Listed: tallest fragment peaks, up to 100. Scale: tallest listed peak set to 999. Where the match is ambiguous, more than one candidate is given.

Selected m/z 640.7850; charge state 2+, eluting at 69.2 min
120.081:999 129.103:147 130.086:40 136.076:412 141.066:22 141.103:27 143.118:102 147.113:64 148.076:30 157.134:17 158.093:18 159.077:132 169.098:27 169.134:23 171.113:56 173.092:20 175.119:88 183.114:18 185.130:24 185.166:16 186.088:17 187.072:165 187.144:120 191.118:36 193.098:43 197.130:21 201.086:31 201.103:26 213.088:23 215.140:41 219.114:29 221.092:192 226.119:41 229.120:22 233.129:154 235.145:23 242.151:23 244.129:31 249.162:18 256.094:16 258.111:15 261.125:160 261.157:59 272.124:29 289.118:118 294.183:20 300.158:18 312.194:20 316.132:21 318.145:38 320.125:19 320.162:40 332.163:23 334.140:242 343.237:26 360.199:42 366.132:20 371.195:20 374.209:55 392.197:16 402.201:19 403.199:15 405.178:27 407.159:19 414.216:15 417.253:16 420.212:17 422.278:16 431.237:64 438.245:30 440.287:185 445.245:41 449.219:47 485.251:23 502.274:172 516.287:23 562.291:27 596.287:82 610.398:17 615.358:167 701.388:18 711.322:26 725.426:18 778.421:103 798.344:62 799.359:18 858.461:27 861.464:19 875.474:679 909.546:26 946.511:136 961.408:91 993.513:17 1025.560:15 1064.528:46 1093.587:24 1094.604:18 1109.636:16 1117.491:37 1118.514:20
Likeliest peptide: YGVYSDFGMNK [0.99]
Modified residues: none
Monoisotopic mass: 1279.5543 Da
Precursor mass error: +0.9 ppm
Explained intensity: 36%
Bond coverage: 10 of 10
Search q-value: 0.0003
Residues whose order the peaks leave open: none
Interpreted peaks: 147.113 y1, 261.157 y2, 392.197 y3, 449.219 y4, 596.287 y5, 711.322 y6, 798.344 y7, 961.408 y8, 1117.491 y10, 221.092 b2, 320.162 b3, 129.103 y1-H2O, 130.086 y1-NH3, 244.129 y2-NH3, 193.098 a2, 320.125 int(DFG), 366.132 int(YSD), 407.159 int(SDFG), 120.081 imm(F), 136.076 imm(Y)

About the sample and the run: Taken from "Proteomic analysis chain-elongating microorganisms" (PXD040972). Sample details: organism: Clostridium kluyveri-dominated enrichment culture; material: cell pellet; medium: mineral medium. Proteins were subjected to digestion with trypsin. The measurements used Q Exactive as the mass spectrometer and HCD for fragmentation.